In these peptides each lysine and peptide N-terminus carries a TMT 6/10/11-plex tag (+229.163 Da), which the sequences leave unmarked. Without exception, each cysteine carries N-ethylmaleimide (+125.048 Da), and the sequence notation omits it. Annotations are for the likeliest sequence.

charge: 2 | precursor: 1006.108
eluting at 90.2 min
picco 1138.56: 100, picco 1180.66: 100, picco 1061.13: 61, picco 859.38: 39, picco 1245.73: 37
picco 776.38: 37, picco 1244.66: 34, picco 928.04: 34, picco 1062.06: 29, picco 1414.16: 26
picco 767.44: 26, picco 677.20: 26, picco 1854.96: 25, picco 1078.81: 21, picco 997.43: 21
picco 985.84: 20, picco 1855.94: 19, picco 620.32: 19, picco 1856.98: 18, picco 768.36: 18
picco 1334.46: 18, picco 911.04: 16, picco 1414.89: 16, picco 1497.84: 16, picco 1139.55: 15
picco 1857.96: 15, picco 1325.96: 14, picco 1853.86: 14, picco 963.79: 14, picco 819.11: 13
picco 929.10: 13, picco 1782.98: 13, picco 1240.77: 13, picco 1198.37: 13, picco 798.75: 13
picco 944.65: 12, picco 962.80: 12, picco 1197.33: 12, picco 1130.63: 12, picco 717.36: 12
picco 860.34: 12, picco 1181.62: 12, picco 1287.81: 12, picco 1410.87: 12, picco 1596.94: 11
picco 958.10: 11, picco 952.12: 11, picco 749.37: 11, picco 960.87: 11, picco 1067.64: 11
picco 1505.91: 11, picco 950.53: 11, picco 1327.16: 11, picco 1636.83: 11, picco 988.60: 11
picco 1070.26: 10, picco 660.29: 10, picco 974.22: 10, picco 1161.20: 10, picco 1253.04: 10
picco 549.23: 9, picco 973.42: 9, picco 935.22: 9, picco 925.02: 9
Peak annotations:
620.32  y3
767.44  y4
677.20  y7++
798.75  y10++
1244.66  b7
749.37  y4-H2O or y9++
Leading candidate: WVSGIKDFLMK - 90%
PTMs: only the fixed ones
Formula: C87[13C]12H158N17[15N]3O21S
Intensity explained: 10%
From protein: Utrophin (Utrn, E9Q6R7)
Location: 1031-1041
Precursor neutral mass: 2010.201 Da

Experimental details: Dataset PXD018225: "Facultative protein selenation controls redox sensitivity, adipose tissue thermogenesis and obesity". Sample origin: Mus musculus. The protein sample was treated with trypsin for digestion. Instrument = LTQ Orbitrap Velos; fragmentation = CID. Fragment m/z values are accurate only to about 0.5.